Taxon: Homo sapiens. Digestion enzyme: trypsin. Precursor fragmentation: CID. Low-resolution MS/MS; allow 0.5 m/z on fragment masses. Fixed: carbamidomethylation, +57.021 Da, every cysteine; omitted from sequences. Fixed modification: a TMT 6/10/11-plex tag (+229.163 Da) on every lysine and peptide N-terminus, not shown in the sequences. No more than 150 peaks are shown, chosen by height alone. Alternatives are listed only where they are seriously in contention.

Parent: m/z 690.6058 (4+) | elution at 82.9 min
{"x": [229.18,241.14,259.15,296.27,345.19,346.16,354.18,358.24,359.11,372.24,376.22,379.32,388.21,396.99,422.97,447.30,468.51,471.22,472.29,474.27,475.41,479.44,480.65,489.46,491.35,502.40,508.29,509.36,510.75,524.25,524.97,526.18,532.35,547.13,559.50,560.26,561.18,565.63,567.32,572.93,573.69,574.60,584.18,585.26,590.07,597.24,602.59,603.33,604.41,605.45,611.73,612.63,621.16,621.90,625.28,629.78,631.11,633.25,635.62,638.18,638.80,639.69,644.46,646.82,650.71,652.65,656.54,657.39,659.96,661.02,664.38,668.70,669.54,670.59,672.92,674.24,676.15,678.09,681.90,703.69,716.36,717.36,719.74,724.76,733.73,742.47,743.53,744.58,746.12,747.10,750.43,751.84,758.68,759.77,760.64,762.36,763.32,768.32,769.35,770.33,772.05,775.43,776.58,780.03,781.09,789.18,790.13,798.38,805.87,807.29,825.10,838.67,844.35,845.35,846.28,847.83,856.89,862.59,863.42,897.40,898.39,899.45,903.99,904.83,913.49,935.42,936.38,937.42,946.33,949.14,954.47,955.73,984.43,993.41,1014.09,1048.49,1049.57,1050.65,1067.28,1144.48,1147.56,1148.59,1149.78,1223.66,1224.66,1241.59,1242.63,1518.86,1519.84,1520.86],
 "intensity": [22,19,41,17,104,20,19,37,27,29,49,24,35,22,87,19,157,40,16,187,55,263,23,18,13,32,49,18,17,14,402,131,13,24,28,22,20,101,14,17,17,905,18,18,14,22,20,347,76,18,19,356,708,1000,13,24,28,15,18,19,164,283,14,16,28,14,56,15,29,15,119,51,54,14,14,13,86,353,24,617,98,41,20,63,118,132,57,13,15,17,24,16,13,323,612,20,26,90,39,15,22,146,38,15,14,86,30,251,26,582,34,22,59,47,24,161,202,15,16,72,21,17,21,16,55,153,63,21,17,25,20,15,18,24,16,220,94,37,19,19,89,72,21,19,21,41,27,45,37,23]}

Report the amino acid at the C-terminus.
Residue: arginine (R).

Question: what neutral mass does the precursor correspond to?
Take the m/z, subtract 1.00728, multiply what remains by 4, and you get 2758.394 Da.

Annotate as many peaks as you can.
345.19 (y3 +GLR) | 474.27 (y4 +E) | 603.33 (y5 +E) | 716.36 (y6 +L) | 1241.59 (y11) | 621.16 (y11 2+) | 678.09 (y12 2+ +L) | 742.47 (y13 2+ +E) | 807.29 (y14 2+ +E) | 775.43 (b4) | 935.42 (b5 +C) | 468.51 (b5 2+) | 1048.49 (b6 +L) | 1147.56 (b7 +V) | 574.60 (b7 2+) | 638.80 (b8 2+ +E) | 1518.86 (b10 +EL) | 759.77 (b10 2+) | 1224.66 (y11-NH3) | 798.38 (y14-NH3 2+ or y14-H2O 2+) | 856.89 (b12 2+ or y15 2+) | 475.41 (y4 isotope) | 604.41 (y5 isotope) | 717.36 (y6 isotope) | 776.58 (b4 isotope) | 936.38 (b5 isotope) | 1049.57 (b6 isotope) | 1148.59 (b7 isotope) | 1242.63 (y11 isotope) | 1519.84 (b10 isotope)

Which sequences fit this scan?
#1 WMEVCLVEELPPTTELEEGLR [90%]

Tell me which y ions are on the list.
y3, y4, y5, y6, y11, y12, y13 and y14.

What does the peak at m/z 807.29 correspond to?
The peak at m/z 807.29 is assigned to y14 2+, which represents the last 14 residues (EELPPTTELEEGLR), charge 2+.